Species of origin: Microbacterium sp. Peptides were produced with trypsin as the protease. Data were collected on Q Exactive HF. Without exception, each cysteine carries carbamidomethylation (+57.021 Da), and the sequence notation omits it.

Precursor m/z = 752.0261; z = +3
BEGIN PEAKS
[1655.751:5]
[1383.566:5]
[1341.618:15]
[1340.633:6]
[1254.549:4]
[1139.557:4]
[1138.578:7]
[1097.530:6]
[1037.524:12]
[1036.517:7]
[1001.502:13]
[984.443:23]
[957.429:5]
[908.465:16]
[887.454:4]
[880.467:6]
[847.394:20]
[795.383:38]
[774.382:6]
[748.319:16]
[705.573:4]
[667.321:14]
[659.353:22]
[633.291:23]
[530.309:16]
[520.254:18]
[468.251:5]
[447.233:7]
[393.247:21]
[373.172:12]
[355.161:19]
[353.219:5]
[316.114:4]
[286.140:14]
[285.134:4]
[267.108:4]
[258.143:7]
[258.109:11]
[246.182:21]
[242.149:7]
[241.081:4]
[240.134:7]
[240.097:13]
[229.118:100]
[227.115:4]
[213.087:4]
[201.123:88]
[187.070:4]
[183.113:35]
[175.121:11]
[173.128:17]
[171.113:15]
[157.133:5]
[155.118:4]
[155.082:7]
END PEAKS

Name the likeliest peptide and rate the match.
IDLGSIDAESDHNLDEHFVK
Conf.: 0.99
Also possible: -

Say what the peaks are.
- 171.113: int. LG
- 187.070: int. DA
- 201.123: a2
- 229.118: b2
- 240.134: int. LGS-H2O
- 246.182: y2
- 258.143: int. LGS
- 267.108: int. EH
- 285.134: int. HF
- 286.140: int. DLG
- 316.114: int. DAE
- 373.172: int. DLGS
- 393.247: y3
- 468.251: b5-H2O
- 530.309: y4
- 659.353: y5
- 774.382: y6
- 887.454: y7
- 1001.502: y8
- 1138.578: y9
- 1340.633: y11
- 1655.751: y14